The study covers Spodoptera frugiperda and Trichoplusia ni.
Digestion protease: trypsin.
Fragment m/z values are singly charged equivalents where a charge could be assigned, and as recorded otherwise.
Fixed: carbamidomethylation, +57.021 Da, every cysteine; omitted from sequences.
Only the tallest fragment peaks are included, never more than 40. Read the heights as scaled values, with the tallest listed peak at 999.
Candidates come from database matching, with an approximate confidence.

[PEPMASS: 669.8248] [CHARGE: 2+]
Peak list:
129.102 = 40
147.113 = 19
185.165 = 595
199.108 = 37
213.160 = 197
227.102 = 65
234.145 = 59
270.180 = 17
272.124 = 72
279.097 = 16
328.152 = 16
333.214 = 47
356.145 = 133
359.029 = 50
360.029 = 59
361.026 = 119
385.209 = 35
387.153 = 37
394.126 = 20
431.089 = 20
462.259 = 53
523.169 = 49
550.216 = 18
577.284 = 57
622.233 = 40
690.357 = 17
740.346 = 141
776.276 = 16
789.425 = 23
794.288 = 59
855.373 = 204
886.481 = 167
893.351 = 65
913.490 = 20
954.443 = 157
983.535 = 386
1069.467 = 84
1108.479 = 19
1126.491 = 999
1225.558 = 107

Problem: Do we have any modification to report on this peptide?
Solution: No, none.

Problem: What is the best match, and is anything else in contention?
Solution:
- LVGDVDYDEVSK (99%)

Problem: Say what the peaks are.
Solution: 1126.491 (y(10)) | 185.165 (a(2)) | 855.373 (y(7)) | 213.160 (b(2)) | 954.443 (y(8)) | 740.346 (y(6)) | 1225.558 (y(11)) | 1069.467 (y(9)) | 272.124 (int(VGD)) | 234.145 (y(2)) | 577.284 (y(5)) | 462.259 (y(4)) | 523.169 (int(DYDE)) | 333.214 (y(3)) | 129.102 (y(1)-H2O) | 387.153 (int(GDVD)) | 385.209 (b(4)) | 394.126 (int(DYD)) | 1108.479 (y(10)-H2O) | 147.113 (y(1)) | 270.180 (b(3)) | 279.097 (int(DY))